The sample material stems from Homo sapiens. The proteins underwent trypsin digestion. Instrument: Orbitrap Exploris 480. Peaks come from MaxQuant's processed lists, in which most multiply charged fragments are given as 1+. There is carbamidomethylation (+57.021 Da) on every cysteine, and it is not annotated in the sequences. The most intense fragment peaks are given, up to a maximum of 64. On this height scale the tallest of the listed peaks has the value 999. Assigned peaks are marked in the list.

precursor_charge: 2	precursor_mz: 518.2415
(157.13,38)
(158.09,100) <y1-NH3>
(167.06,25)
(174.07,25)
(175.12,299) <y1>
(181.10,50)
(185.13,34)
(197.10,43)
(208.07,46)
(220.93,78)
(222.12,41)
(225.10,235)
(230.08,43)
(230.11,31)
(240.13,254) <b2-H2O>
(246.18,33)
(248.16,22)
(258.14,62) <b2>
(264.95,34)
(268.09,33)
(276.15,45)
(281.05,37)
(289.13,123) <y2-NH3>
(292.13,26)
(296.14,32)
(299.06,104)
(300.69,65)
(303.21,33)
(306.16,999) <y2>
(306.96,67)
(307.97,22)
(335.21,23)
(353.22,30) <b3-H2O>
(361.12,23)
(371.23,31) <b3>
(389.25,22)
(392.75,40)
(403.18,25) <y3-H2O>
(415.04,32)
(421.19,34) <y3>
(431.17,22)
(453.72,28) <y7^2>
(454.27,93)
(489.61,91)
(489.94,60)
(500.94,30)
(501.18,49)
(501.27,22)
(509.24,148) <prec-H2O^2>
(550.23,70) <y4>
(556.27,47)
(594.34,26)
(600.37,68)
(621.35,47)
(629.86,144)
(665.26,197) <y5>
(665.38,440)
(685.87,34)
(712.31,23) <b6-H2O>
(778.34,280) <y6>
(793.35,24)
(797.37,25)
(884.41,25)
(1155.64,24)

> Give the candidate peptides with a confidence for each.
EKIN[Deamidated]EDMR
Posterior probability: 99%
Other candidates: nothing close

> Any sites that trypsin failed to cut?
The enzyme failed to cut after K2, giving a count of 1.

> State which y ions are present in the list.
y1, y2, y3, y4, y5, y6 and y7.